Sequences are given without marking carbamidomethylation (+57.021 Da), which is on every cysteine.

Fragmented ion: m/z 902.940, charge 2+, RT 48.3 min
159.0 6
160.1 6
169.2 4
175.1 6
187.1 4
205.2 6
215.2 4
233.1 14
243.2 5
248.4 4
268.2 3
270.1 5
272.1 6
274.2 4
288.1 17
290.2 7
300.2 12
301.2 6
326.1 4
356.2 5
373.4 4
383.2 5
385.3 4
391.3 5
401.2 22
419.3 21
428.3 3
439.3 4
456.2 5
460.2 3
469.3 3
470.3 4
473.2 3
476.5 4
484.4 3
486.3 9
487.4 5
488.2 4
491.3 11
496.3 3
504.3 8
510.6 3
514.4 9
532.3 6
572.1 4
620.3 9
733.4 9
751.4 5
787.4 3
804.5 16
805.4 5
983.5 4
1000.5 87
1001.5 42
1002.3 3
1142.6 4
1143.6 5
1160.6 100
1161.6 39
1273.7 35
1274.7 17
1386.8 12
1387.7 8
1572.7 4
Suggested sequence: MTGELICPVAIEQGMR
Assignment confidence: very high
Molecular formula: C75H129N21O24S3 | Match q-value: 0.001 | Measured neutral mass: 1803.865 Da | Residues the ladder does not order: M1-T2, P8-V9, Q13-M15
Peak identities: y(1) = 175.1, a(2) = 205.2, b(2)-18 = 215.2, b(2) = 233.1, b(3)-18 = 272.1, y(2)-18 = 288.1, b(3) = 290.2, a(4) = 391.3, b(4)-18 = 401.2, b(4) = 419.3, y(4)-18 = 473.2, y(4) = 491.3, a(5) = 504.3, b(5)-18 = 514.4, b(5) = 532.3, y(5) = 620.3, y(6) = 733.4, y(7) = 804.5, b(7) = 805.4, y(9) = 1000.5, y(10)-18 = 1142.6, y(10)-17 = 1143.6, y(10) = 1160.6, y(10) 13C = 1161.6, y(11) = 1273.7, y(11) 13C = 1274.7, y(12) = 1386.8, y(12) 13C = 1387.7, y(14) = 1572.7

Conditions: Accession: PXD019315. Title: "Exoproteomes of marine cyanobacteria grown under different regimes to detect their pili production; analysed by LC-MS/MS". Taxonomy: Synechococcus sp. Experimental condition: strain: WH7803; genotype: wild type; medium: ASW medium. Enzyme used for proteolysis: trypsin. Which instrument and fragmentation? Orbitrap Fusion and HCD. Fragment masses are of low resolution, good to about 0.5 m/z.